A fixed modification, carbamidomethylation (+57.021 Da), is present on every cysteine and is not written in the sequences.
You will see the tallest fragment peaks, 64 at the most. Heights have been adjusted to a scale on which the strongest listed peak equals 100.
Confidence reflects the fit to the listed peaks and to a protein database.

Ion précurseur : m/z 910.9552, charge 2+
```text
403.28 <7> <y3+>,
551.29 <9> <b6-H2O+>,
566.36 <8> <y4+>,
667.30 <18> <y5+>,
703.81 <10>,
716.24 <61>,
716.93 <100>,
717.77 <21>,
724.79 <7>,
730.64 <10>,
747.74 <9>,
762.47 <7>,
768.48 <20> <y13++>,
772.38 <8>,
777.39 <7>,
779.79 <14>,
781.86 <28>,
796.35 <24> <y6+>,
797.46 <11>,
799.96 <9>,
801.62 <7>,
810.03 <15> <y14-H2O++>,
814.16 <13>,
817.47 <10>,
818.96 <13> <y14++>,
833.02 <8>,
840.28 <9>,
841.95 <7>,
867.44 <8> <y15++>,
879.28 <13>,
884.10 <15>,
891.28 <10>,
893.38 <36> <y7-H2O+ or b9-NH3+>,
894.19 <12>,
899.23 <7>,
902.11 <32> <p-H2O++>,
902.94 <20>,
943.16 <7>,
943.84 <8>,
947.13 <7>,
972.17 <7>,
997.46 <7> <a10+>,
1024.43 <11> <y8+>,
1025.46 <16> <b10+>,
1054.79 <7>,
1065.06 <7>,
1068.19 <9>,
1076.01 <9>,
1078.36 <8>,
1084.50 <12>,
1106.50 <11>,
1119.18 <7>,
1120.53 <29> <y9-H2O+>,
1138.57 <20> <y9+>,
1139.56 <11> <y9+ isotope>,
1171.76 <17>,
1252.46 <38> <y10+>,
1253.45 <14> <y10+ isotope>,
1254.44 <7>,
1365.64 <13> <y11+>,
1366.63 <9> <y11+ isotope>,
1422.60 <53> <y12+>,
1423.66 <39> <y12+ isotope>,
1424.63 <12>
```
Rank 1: SPTIGLNNLDETYVER
Probability: 99%
Could also be: none
PTMs: none | Formula: C78H125N21O29 | Theoretical neutral mass: 1819.8952 Da | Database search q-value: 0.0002 | Source protein: IQ motif containing GTPase activating protein 2 (IQGAP2, F6V6L8) | Precursor neutral mass: 1819.896 Da

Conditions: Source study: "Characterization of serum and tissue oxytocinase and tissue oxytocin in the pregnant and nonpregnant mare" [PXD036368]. The sample derives from Equus caballus. Tissue homogenized in RIPA buffer, SDS-PAGE, gel bands excised, in-gel trypsin digestion; nanoLC on PepMap C18 with a 60 min gradient, Orbitrap Fusion positive mode, DDA with CID ion-trap MS/MS. For digestion, trypsin was used. The instrument used was Orbitrap Fusion. Fragment m/z values are accurate only to about 0.5.